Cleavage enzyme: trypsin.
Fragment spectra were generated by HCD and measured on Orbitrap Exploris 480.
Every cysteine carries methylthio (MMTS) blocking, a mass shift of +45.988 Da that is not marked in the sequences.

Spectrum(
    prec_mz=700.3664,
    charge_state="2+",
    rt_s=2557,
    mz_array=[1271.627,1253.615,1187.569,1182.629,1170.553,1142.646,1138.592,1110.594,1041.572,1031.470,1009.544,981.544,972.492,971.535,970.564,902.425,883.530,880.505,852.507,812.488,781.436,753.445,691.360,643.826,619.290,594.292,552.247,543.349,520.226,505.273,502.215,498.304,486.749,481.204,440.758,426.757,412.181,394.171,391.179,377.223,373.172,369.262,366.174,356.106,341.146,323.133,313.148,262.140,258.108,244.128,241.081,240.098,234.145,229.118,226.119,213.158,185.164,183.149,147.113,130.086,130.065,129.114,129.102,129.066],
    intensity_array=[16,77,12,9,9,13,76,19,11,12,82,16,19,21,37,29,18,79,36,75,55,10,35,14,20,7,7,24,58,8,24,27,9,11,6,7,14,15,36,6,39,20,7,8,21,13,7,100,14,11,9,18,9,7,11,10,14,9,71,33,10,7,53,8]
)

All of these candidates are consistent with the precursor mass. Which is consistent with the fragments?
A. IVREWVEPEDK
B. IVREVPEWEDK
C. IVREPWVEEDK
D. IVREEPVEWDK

IVREPWVEEDK, option C. Matching b and y ions: 15 for A, 15 for B, 20 for C and 12 for D.

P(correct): 0.99
Fragment annotation: y2 at 262.140, b8 at 1009.544, b7 at 880.505, b10 at 1253.615, b9 at 1138.592, y1 at 147.113, y4 at 520.226, b6 at 781.436, y1-H2O at 129.102, y3-H2O at 373.172, y3 at 391.179, a7 at 852.507, parent-H2O 2+ at 691.360, y1-NH3 at 130.086, y7 at 902.425, b4 at 498.304, y4-H2O at 502.215, y5 at 619.290, b3 at 369.262, a9 at 1110.594, a2 at 185.164, y10 2+ at 643.826, y9 at 1187.569, y8 at 1031.470, y2-H2O at 244.128, a6 at 753.445, b2 at 213.158, y9-NH3 at 1170.553, b8 2+ at 505.273, y9 2+ at 594.292, immonium R at 129.114, internal-VE at 229.118, b7 2+ at 440.758